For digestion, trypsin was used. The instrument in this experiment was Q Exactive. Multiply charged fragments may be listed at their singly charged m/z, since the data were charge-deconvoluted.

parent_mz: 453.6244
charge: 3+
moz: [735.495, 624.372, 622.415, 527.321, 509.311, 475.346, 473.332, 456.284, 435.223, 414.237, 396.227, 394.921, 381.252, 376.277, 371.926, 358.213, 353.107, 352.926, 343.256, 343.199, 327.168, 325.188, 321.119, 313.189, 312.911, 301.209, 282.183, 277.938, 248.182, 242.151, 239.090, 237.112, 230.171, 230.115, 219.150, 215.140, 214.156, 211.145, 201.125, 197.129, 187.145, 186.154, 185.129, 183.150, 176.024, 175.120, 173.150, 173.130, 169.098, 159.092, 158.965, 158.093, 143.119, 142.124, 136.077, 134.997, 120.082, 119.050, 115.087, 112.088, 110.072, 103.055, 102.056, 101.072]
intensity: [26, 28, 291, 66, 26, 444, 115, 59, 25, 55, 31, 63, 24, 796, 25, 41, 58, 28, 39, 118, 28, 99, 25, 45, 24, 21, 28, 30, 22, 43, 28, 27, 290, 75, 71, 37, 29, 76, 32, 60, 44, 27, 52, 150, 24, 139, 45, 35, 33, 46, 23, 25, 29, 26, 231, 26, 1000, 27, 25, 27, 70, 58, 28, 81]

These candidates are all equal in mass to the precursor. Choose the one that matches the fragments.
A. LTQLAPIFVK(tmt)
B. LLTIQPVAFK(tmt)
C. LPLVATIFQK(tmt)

A, i.e. LTQLAPIFVK(tmt). How many b and y ions match? 9 for A, 1 for B and 2 for C.

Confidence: 99%
Ions assigned:
101.072 immonium Q
120.082 immonium F
169.098 int AP
183.150 int PI-CO
185.129 int LA
187.145 a_2
197.129 b_2-H2O
211.145 int PI
214.156 int QL-CO
215.140 b_2
230.115 int TQ
230.171 whole tag
242.151 int QL
282.183 int LAP
313.189 int QLA
325.188 b_3-H2O
343.199 b_3
358.213 int PIF
376.277 y_1
414.237 int TQLA
456.284 b_4
475.346 y_2
509.311 b_5-H2O
527.321 b_5
622.415 y_3
624.372 b_6
735.495 y_4